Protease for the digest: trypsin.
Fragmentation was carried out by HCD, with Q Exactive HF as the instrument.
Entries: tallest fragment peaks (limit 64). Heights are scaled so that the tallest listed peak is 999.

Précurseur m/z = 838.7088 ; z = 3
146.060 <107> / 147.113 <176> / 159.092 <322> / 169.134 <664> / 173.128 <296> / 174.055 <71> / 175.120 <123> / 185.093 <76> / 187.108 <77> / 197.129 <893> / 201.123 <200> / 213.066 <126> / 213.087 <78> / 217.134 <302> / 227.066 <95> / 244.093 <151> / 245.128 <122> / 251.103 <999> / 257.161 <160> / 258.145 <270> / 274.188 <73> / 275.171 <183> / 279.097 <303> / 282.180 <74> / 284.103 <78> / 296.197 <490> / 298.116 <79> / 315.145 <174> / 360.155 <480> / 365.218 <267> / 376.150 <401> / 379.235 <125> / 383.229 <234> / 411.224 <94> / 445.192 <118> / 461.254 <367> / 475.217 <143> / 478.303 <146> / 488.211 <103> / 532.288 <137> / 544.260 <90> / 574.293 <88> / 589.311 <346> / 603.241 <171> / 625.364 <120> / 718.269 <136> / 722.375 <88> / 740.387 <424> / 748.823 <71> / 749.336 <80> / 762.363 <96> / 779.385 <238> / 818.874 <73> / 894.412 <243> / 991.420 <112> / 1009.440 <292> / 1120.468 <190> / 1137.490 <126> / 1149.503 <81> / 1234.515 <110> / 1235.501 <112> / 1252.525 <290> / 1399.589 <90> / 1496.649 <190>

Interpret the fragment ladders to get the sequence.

The precursor, m/z 838.7088 with charge state 3+, has neutral mass 2513.105 Da.

y ions, from the C-terminus, starting at water plus a proton (19.018):
y1 147.113: +128.095 = K
y2 275.171: +128.058 = Q
y3 461.254: +186.083 = W
y4 532.288: +71.034 = A
y5 589.311: +57.023 = G
y6 779.385: +190.074 = W(+3.99)
y7 894.412: +115.027 = D
y8 1009.440: +115.028 = D
y9 1137.490: +128.050 = Q
y10 1252.525: +115.035 = D
y11 1399.589: +147.064 = F
y12 1496.649: +97.060 = P
From the final y ion to the full peptide (MH+): 1017.46 = unidentified residues

Reading the b ions from the N-terminus, with a proton (1.007) as the start:
b2 279.097: +278.090 = maybe D + Y, or F + M, or M + M(+15.99); order not shown
b3 376.150: +97.053 = P
b4 475.217: +99.067 = V
b5 574.293: +99.076 = V

b 574.293 plus y 1496.649 differs from the neutral mass plus two protons by 444.18 = unidentified residues

Result: [278.090]PVV[444.18]PFDQDDW(+3.99)GAWQK, incomplete where a mass is shown.

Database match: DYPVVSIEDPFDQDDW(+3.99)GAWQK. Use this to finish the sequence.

DY accounts for the 278.090 gap (calc. 278.090).
SIED accounts for the 444.18 gap (calc. 444.186).
The whole peptide comes to 2513.102 Da, against 2513.105 measured.

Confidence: strong, 90%
Fragment matches:
* 147.11 = y1
* 275.17 = y2
* 461.25 = y3
* 532.29 = y4
* 589.31 = y5
* 779.39 = y6
* 894.41 = y7
* 1009.44 = y8
* 1137.49 = y9
* 1252.53 = y10
* 1399.59 = y11
* 1496.65 = y12
* 748.82 = y12^2
* 279.10 = b2
* 376.15 = b3
* 475.22 = b4
* 574.29 = b5
* 257.16 = y2-H2O
* 258.15 = y2-NH3
* 762.36 = y6-NH3
* 991.42 = y8-H2O
* 1120.47 = y9-NH3
* 1234.52 = y10-H2O
* 1235.50 = y10-NH3
* 251.10 = a2
* 169.13 = int PV-CO
* 173.13 = int SI-CO
* 185.09 = int DP-CO
* 187.11 = int VS
* 197.13 = int PV
* 201.12 = int SI
* 213.09 = int DP
* 217.13 = int PF-CO
* 244.09 = int DQ
* 245.13 = int PF
* 296.20 = int PVV
* 315.15 = int WQ
* 360.16 = int DPF
* 383.23 = int PVVS
* 445.19 = int SIED
* 488.21 = int PFDQ
* 603.24 = int PFDQD
* 718.27 = int PFDQDD
* 159.09 = immonium W